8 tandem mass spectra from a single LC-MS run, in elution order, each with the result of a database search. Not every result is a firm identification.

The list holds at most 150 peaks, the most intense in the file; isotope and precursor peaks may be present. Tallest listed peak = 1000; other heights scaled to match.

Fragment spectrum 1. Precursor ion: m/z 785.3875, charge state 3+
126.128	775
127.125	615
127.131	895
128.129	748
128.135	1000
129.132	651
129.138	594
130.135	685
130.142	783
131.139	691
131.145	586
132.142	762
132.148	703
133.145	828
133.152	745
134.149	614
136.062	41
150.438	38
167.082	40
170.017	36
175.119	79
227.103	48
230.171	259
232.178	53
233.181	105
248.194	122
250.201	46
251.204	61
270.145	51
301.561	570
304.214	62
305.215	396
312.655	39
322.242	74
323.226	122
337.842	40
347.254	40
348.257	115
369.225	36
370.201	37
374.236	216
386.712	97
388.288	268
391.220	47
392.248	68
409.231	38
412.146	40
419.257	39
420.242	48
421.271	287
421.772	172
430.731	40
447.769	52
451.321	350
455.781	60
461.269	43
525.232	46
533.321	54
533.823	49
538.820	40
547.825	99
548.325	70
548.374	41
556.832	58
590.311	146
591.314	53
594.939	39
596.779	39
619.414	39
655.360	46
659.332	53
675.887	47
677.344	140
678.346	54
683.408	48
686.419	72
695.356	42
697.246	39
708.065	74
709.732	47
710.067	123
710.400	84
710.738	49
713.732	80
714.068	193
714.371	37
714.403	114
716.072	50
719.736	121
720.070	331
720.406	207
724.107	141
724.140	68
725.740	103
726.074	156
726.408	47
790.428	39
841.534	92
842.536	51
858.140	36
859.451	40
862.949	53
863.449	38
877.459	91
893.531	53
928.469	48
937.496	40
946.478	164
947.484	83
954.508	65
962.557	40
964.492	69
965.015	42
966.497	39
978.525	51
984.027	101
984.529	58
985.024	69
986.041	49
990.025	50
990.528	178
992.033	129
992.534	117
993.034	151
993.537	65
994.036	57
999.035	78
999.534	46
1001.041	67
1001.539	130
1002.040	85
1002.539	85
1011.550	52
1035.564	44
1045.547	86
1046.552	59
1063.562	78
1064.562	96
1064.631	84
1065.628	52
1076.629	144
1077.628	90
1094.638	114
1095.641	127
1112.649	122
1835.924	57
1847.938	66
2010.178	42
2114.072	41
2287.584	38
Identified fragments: 128.135 [tag reporter]; 127.131 [tag reporter]; 133.145 [tag reporter]; 130.142 [tag reporter]; 126.128 [tag reporter]; 132.142 [tag reporter]; 128.129 [tag reporter]; 133.152 [tag reporter]; 132.148 [tag reporter]; 131.139 [tag reporter]; 130.135 [tag reporter]; 129.132 [tag reporter]; 127.125 [tag reporter]; 134.149 [tag reporter]; 129.138 [tag reporter]; 131.145 [tag reporter]; 305.215 [intact tag]; 451.321 [y1]; 421.271 [y4++]; 990.528 [y5-H2O]; 421.772 [y4++ 13C]; 590.311 [b3-H2O]; 677.344 [b4-H2O]; 1095.641 [y7-H3PO4 13C]; 1094.638 [y7-H3PO4]; 547.825 [y7-H3PO4++]; 1064.562 [b8-H3PO4 13C]; 841.534 [y4]; 877.459 [b6-H3PO4]; 1063.562 [b8-H3PO4]; 548.325 [y7-H3PO4++ 13C]; 964.492 [b7-H3PO4]; 392.248 [b1]; 304.214 [y2++]; 455.781 [y5-H3PO4++]; 678.346 [b4-H2O 13C]; 591.314 [b3-H2O 13C]; 842.536 [y4 13C]; 391.220 [int. PHR]; 461.269 [b2-H2O]; 695.356 [b4]; 790.428 [b5-H2O]
Sequences that fit:
1. [+304.2071]-SSESLS[+79.9663]SVPSS[+79.9663]PHRK[+304.2071] with an M+1 precursor [0.45]
2. [+304.2071]-SSESLSS[+79.9663]VPSS[+79.9663]PHRK[+304.2071] with an M+1 precursor [0.25]
3. [+304.2071]-SS[+79.9663]ESLSSVPSS[+79.9663]PHRK[+304.2071] with an M+1 precursor [0.10]
4. [+304.2071]-S[+79.9663]SESLSSVPSS[+79.9663]PHRK[+304.2071] with an M+1 precursor [0.05]

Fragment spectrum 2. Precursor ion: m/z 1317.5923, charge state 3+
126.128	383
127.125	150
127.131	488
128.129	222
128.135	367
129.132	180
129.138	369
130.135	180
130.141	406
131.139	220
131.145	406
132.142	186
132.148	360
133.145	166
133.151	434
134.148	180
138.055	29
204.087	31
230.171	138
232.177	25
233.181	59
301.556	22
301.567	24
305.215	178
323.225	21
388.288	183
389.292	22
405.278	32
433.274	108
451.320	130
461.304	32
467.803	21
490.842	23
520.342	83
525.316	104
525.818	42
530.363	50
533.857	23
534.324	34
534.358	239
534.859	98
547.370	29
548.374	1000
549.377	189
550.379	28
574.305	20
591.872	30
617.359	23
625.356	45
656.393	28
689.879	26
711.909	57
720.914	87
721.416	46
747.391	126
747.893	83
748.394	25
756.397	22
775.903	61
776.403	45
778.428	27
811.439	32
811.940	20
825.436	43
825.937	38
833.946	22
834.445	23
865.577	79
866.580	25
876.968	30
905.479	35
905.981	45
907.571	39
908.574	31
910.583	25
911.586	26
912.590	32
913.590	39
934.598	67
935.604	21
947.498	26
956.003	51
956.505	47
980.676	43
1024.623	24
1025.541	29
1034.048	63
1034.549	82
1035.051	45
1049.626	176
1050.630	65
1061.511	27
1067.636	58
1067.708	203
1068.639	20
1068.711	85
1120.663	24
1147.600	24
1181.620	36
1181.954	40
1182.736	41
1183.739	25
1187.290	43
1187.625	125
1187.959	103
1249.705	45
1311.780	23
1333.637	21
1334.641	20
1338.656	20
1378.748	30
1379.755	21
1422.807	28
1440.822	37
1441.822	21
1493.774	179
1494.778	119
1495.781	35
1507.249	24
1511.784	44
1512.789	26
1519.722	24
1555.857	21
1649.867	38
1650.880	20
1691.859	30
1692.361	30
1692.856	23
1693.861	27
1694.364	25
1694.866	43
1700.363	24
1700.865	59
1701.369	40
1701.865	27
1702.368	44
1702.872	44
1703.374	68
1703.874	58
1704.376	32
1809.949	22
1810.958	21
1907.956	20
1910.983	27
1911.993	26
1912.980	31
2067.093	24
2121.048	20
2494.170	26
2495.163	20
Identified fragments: 127.131 [tag reporter]; 133.151 [tag reporter]; 131.145 [tag reporter]; 130.141 [tag reporter]; 126.128 [tag reporter]; 129.138 [tag reporter]; 128.135 [tag reporter]; 132.148 [tag reporter]; 128.129 [tag reporter]; 131.139 [tag reporter]; 132.142 [tag reporter]; 134.148 [tag reporter]; 129.132 [tag reporter]; 130.135 [tag reporter]; 133.145 [tag reporter]; 127.125 [tag reporter]; 451.320 [y1]; 720.914 [b7++]; 711.909 [b7-H2O++]; 721.416 [b7++ 13C]; 1440.822 [b7]; 1422.807 [b7-H2O]; 778.428 [b8++]; 1441.822 [b7 13C]; 1555.857 [b8]
Sequences that fit:
1. [+304.2071]-IMQDTDK[+304.2071]DDNNNDEY[+79.9663]DNY[+79.9663]DELVAK[+304.2071] with an M+1 precursor [0.25]
2. [+304.2071]-IMQDTDK[+304.2071]DDN[+0.9840]NNDEY[+79.9663]DNY[+79.9663]DELVAK[+304.2071] [0.10]

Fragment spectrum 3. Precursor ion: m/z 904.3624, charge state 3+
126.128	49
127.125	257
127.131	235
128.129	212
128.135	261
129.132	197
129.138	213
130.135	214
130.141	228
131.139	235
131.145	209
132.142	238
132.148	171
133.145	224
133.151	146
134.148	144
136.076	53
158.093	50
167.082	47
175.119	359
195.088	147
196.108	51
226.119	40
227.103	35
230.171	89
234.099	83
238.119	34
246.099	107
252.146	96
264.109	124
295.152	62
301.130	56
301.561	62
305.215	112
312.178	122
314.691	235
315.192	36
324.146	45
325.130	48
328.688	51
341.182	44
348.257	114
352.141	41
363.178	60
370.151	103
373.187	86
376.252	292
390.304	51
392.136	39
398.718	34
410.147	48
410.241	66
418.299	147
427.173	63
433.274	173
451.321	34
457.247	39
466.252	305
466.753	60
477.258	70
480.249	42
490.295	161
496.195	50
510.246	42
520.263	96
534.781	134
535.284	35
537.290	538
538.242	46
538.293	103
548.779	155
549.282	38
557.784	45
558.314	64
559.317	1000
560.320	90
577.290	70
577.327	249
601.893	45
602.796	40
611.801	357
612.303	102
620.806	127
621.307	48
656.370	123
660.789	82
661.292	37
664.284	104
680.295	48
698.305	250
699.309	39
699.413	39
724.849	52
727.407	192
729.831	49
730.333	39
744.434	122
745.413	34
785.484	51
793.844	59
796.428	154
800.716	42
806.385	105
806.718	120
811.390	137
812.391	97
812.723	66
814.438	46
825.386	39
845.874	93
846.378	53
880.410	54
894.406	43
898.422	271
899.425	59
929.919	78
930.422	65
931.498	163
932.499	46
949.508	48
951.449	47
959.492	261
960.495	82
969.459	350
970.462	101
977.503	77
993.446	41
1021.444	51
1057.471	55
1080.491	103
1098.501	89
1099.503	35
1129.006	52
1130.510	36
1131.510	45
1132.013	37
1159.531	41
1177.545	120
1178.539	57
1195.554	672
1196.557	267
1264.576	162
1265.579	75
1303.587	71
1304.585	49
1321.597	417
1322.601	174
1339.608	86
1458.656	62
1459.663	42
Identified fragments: 559.317 [b4-H3PO4]; 1195.554 [y10]; 537.290 [y4]; 1321.597 [y12-H3PO4]; 175.119 [y1]; 969.459 [y8]; 376.252 [b1]; 898.422 [y7]; 1196.557 [y10 13C]; 128.135 [tag reporter]; 127.125 [tag reporter]; 698.305 [y5]; 132.142 [tag reporter]; 127.131 [tag reporter]; 131.139 [tag reporter]; 130.141 [tag reporter]; 133.145 [tag reporter]; 130.135 [tag reporter]; 129.138 [tag reporter]; 128.129 [tag reporter]; 131.145 [tag reporter]; 129.132 [tag reporter]; 727.407 [b6-H3PO4]; 1322.601 [y12-H3PO4 13C]; 433.274 [b2]; 132.148 [tag reporter]; 1264.576 [y11-H3PO4]; 490.295 [b3]; 195.088 [int. HG]; 133.151 [tag reporter]; 134.148 [tag reporter]; 811.390 [y6]; 656.370 [b5-H3PO4]; 312.178 [y2]; 1177.545 [y10-H2O]; 348.257 [a1]; 305.215 [intact tag]; 1080.491 [y9-H2O]; 538.293 [y4 13C]; 970.462 [y8 13C]; 812.391 [y6 13C]; 520.263 [y4-NH3]; 560.320 [b4-H3PO4 13C]; 1098.501 [y9]; 1265.579 [y11-H3PO4 13C]; 1458.656 [y13-H3PO4]; 295.152 [y2-NH3]; 363.178 [int. PQH]; 899.425 [y7 13C]; 1178.539 [y10-H2O 13C]; 1057.471 [b8-H3PO4]; 880.410 [y7-H2O]; 136.076 [imm(Y)]; 158.093 [y1-NH3]; 126.128 [tag reporter]; 729.831 [y13-H3PO4++]; 951.449 [y8-H2O]; 814.438 [b7-H3PO4]; 894.406 [b7-H2O]; 1459.663 [y13-H3PO4 13C]; 226.119 [int. PQ]; 699.309 [y5 13C]; 730.333 [y13-H3PO4++ 13C]; 825.386 [b6]; 227.103 [int. PE]; 1099.503 [y9 13C]
Sequences that fit:
1. [+304.2071]-AGGS[+79.9663]PASY[+79.9663]HGS[+79.9663]PEASLC[+58.0055]PQHR [0.50]
2. [+304.2071]-AGGS[+79.9663]PAS[+79.9663]YHGS[+79.9663]PEASLC[+58.0055]PQHR [0.35]

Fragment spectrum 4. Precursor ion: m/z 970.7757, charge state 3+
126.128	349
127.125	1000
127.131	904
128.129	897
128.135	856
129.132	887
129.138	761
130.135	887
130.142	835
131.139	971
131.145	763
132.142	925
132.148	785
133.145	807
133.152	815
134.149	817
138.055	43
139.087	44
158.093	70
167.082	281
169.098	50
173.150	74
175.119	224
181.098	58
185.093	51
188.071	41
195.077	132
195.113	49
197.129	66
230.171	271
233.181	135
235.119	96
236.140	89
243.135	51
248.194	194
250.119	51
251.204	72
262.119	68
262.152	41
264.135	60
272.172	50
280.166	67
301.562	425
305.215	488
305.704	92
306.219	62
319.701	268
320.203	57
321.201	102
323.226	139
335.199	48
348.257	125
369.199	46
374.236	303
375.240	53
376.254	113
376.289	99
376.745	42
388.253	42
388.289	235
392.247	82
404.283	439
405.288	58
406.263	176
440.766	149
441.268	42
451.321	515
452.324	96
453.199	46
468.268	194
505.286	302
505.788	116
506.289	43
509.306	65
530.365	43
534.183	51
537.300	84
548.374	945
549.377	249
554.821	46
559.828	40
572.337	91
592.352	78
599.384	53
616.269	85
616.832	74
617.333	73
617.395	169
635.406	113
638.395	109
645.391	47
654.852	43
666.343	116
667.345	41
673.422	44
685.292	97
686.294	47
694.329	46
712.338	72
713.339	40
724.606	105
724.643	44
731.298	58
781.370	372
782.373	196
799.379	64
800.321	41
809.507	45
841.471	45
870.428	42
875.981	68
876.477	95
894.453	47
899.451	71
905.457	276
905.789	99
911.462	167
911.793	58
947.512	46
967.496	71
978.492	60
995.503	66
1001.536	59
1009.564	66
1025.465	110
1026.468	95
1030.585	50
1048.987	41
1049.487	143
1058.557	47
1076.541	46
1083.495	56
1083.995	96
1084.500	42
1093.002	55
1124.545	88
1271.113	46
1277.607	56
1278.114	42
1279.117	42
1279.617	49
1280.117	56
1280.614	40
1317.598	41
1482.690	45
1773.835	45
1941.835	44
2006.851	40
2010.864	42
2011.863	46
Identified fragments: 127.125 [tag reporter]; 131.139 [tag reporter]; 132.142 [tag reporter]; 127.131 [tag reporter]; 128.129 [tag reporter]; 129.132 [tag reporter]; 130.135 [tag reporter]; 128.135 [tag reporter]; 130.142 [tag reporter]; 134.149 [tag reporter]; 133.152 [tag reporter]; 133.145 [tag reporter]; 132.148 [tag reporter]; 131.145 [tag reporter]; 129.138 [tag reporter]; 305.215 [intact tag]; 404.283 [b1]; 126.128 [tag reporter]; 505.286 [b6++]; 319.701 [b3++]; 175.119 [y1]; 468.268 [y4]; 440.766 [b5++]; 505.788 [b6++ 13C]; 1025.465 [y9]; 638.395 [b3]; 376.289 [a1]; 1026.468 [y9 13C]; 712.338 [y6]; 158.093 [y1-NH3]; 1009.564 [b6]; 306.219 [intact tag 13C]; 405.288 [b1 13C]; 320.203 [b3++ 13C]; 369.199 [y3]; 694.329 [y6-H2O]; 554.821 [b7++]; 654.852 [b9-H3PO4++]; 506.289 [b6++ 13C2]; 441.268 [b5++ 13C]; 713.339 [y6 13C]
Sequences that fit:
1. [+304.2071]-VPHLEEVMS[+79.9663]PVTT[+79.9663]PTDEDVGHR with an M+1 precursor [0.70]
2. [+304.2071]-VPHLEEVMS[+79.9663]PVT[+79.9663]TPTDEDVGHR with an M+1 precursor [0.20]

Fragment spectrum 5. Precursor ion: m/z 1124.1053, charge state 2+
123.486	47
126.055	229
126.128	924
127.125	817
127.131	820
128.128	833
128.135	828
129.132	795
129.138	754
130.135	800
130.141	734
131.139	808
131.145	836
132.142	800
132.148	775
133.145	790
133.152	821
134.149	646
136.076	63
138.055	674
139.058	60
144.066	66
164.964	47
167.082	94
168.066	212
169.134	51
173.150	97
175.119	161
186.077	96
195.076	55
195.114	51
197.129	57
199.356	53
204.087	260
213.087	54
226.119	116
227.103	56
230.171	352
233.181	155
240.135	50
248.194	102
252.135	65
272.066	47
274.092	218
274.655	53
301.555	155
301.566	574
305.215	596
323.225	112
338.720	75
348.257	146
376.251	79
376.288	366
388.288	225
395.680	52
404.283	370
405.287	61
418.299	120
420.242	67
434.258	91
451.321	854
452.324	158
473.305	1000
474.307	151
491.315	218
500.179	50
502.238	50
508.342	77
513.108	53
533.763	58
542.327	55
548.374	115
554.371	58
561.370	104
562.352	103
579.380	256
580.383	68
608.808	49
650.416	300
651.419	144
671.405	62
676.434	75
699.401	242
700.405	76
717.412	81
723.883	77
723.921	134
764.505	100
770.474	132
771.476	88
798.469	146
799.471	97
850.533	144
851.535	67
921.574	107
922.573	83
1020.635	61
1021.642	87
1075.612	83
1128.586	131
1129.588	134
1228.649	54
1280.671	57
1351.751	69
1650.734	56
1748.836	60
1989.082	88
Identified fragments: 473.305 [b2-H3PO4]; 126.128 [tag reporter]; 451.321 [y1]; 131.145 [tag reporter]; 128.128 [tag reporter]; 128.135 [tag reporter]; 133.152 [tag reporter]; 127.131 [tag reporter]; 127.125 [tag reporter]; 131.139 [tag reporter]; 130.135 [tag reporter]; 132.142 [tag reporter]; 129.132 [tag reporter]; 133.145 [tag reporter]; 132.148 [tag reporter]; 129.138 [tag reporter]; 130.141 [tag reporter]; 134.149 [tag reporter]; 305.215 [intact tag]; 404.283 [b1]; 376.288 [a1]; 650.416 [y3]; 579.380 [y2]; 699.401 [b4-H3PO4]; 452.324 [y1 13C]; 474.307 [b2-H3PO4 13C]; 798.469 [b5-H3PO4]; 850.533 [y5]; 651.419 [y3 13C]; 1129.588 [b9-H3PO4 13C]; 1128.586 [b9-H3PO4]; 921.574 [y6]; 561.370 [y2-H2O]; 562.352 [y2-NH3]; 799.471 [b5-H3PO4 13C]; 1021.642 [y7 13C]; 922.573 [y6 13C]; 700.405 [b4-H3PO4 13C]; 580.383 [y2 13C]; 851.535 [y5 13C]; 1020.635 [y7]; 405.287 [b1 13C]
Sequences that fit:
1. [+304.2071]-VS[+79.9663]PEVGSADVASIAQK[+304.2071] with an M+1 precursor [0.85]
2. [+304.2071]-VSPEVGS[+79.9663]ADVASIAQK[+304.2071] with an M+1 precursor [0.15]
Chemical formula: C82[13C]14H163N20[15N]4O34P; Stretches of unproven order: S2-D9, S12-I13

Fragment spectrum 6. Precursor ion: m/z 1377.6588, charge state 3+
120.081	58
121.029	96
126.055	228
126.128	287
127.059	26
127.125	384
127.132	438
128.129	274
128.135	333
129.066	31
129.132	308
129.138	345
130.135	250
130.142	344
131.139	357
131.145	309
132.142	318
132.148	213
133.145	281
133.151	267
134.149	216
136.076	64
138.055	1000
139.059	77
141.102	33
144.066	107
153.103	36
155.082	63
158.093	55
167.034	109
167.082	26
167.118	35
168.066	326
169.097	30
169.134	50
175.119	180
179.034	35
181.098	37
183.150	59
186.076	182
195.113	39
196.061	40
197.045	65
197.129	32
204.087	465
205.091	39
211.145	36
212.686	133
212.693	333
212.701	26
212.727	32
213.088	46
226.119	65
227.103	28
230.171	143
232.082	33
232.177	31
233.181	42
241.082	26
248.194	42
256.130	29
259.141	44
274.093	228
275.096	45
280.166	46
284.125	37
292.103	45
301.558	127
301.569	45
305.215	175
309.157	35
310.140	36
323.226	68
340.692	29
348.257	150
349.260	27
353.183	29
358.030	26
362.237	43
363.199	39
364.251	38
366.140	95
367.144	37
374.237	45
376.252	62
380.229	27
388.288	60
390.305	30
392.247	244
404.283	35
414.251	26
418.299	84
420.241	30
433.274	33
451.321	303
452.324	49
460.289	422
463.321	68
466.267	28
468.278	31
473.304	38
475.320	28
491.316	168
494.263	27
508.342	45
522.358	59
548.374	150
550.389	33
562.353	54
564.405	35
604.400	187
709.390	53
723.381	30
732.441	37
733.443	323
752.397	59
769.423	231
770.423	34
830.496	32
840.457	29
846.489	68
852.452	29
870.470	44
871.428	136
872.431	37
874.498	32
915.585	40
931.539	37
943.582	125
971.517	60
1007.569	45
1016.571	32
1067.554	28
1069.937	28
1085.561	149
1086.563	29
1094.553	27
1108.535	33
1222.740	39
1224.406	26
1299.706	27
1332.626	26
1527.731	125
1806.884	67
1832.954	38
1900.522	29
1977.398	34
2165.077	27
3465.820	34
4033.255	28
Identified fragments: 127.132 [tag reporter]; 460.289 [y4]; 127.125 [tag reporter]; 131.139 [tag reporter]; 129.138 [tag reporter]; 130.142 [tag reporter]; 128.135 [tag reporter]; 733.443 [b4]; 132.142 [tag reporter]; 131.145 [tag reporter]; 129.132 [tag reporter]; 126.128 [tag reporter]; 133.145 [tag reporter]; 128.129 [tag reporter]; 133.151 [tag reporter]; 130.135 [tag reporter]; 392.247 [b1]; 769.423 [y7]; 134.149 [tag reporter]; 132.148 [tag reporter]; 604.400 [b3]; 175.119 [y1]; 305.215 [intact tag]; 491.316 [b2]; 1085.561 [y10]; 943.582 [b6]; 846.489 [b13-H3PO4++]; 463.321 [a2]; 971.517 [y9]; 752.397 [y7-NH3]; 158.093 [y1-NH3]; 259.141 [y2-NH3]; 870.470 [y8]; 915.585 [a6]; 1222.740 [b9-H3PO4]; 473.304 [b2-H2O]; 364.251 [a1]; 284.125 [int. PDA]; 931.539 [b15-H3PO4++]; 310.140 [int. PPD]; 770.423 [y7 13C]; 830.496 [b5]; 1086.563 [y10 13C]; 852.452 [y8-H2O]; 1067.554 [y10-H2O]; 494.263 [int. PPDAL]
Sequences that fit:
1. [+304.2071]-SVIEPLPVT[+79.9663]PTRDVATS[+79.9663]PIS[+79.9663]PTENNTTPPDALTR [0.25]
2. [+304.2071]-SVIEPLPVT[+79.9663]PTRDVATSPIS[+79.9663]PT[+79.9663]ENNTTPPDALTR [0.15]
3. [+304.2071]-SVIEPLPVT[+79.9663]PTRDVAT[+79.9663]S[+79.9663]PISPTENNTTPPDALTR [0.15]
4. [+304.2071]-SVIEPLPVT[+79.9663]PTRDVATS[+79.9663]PISPT[+79.9663]ENNTTPPDALTR [0.15]

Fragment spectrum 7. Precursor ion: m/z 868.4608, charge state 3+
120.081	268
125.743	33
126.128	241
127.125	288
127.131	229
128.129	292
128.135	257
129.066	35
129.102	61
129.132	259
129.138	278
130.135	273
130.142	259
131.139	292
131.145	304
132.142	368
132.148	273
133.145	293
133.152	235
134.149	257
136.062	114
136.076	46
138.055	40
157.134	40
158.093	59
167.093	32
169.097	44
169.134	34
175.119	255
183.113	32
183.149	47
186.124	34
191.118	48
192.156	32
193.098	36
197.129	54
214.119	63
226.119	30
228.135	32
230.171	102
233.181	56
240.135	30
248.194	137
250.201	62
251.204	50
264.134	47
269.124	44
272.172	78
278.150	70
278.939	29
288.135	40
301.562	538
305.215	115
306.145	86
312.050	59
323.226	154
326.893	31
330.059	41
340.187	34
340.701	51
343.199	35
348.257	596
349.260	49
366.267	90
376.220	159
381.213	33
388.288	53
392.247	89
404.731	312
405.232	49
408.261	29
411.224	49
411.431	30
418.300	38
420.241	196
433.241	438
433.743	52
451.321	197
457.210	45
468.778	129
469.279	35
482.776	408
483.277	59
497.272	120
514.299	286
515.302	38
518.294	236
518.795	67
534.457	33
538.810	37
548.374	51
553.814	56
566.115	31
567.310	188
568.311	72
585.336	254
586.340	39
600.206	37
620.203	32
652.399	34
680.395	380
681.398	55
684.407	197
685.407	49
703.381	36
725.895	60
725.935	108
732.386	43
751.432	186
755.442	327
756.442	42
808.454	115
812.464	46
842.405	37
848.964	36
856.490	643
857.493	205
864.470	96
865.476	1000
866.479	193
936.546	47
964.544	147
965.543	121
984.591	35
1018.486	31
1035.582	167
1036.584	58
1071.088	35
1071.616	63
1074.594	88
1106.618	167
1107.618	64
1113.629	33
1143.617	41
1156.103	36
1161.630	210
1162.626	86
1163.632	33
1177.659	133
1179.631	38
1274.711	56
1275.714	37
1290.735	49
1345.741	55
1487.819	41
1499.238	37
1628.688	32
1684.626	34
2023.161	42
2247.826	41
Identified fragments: no ion series assigned
Sequences that fit: not identified

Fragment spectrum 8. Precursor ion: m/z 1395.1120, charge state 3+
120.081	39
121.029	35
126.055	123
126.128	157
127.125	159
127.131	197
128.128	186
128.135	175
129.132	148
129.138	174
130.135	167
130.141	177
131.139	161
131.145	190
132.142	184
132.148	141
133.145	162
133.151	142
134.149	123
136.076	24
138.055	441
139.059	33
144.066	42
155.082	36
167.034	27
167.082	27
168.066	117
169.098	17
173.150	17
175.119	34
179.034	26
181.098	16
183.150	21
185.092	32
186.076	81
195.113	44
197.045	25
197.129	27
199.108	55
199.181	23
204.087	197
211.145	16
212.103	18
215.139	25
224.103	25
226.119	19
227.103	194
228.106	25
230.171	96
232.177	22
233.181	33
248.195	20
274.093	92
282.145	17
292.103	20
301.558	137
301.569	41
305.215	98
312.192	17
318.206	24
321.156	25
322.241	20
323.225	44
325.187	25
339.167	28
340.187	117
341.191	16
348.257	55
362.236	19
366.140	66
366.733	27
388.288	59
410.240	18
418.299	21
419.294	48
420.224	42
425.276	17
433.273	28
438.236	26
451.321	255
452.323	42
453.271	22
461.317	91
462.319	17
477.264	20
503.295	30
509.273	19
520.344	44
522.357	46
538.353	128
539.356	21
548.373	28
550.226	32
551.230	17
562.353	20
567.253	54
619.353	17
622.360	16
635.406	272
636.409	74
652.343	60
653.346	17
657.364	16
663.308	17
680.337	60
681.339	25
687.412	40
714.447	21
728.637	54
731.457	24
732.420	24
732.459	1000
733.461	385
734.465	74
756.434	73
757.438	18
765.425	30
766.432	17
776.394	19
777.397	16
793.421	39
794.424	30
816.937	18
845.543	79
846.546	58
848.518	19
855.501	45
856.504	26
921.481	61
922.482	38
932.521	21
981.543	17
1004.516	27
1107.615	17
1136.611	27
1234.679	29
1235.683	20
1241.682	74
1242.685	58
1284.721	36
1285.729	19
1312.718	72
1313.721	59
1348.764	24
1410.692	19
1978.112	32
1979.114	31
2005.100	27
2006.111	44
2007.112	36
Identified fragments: 732.459 [y4]; 733.461 [y4 13C]; 635.406 [y3]; 451.321 [y1]; 127.131 [tag reporter]; 131.145 [tag reporter]; 128.128 [tag reporter]; 132.142 [tag reporter]; 130.141 [tag reporter]; 128.135 [tag reporter]; 129.138 [tag reporter]; 130.135 [tag reporter]; 133.145 [tag reporter]; 131.139 [tag reporter]; 127.125 [tag reporter]; 126.128 [tag reporter]; 129.132 [tag reporter]; 133.151 [tag reporter]; 132.148 [tag reporter]; 538.353 [y2]; 134.149 [tag reporter]; 305.215 [intact tag]; 461.317 [b1]; 845.543 [y5]; 636.409 [y3 13C]; 734.465 [y4 13C2]; 1241.682 [b9-H3PO4]; 756.434 [b4-H3PO4]; 1312.718 [b10-H3PO4]; 1313.721 [b10-H3PO4 13C]; 846.546 [y5 13C]; 1242.685 [b9-H3PO4 13C]; 855.501 [b5-H3PO4]; 520.344 [y2-H2O]; 2006.111 [b18-H3PO4 13C]; 452.323 [y1 13C]; 687.412 [b3]; 2007.112 [b18-H3PO4 13C2]; 339.167 [int. PGPS]; 366.733 [y4++]; 2005.100 [b18-H3PO4]; 438.236 [int. PGPSV]; 856.504 [b5-H3PO4 13C]; 318.206 [y3++]; 539.356 [y2 13C]; 714.447 [y4-H2O]; 1410.692 [b10]; 226.119 [int. APG]; 757.438 [b4-H3PO4 13C]; 282.145 [int. PPS]; 462.319 [b1 13C]
Sequences that fit:
1. [+304.2071]-RPES[+79.9663]VGSLEAPGPSVIAAPPSGGGNLLQTLVLPPSK[+304.2071] with an M+2 precursor [0.40]
2. [+304.2071]-RPESVGSLEAPGPSVIAAPPSGGGNLLQT[+79.9663]LVLPPSK[+304.2071] with an M+2 precursor [0.20]
3. [+304.2071]-RPESVGS[+79.9663]LEAPGPSVIAAPPSGGGNLLQTLVLPPSK[+304.2071] with an M+2 precursor [0.20]
4. [+304.2071]-RPESVGSLEAPGPSVIAAPPS[+79.9663]GGGNLLQTLVLPPSK[+304.2071] with an M+2 precursor [0.05]

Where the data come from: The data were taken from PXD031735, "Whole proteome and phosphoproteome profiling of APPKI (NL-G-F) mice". Sample: Mus musculus. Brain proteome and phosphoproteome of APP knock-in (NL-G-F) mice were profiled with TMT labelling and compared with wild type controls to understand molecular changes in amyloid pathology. The sample: material: brain. Proteolysis: trypsin. Fragmentation was carried out by HCD, with Q Exactive HF as the instrument.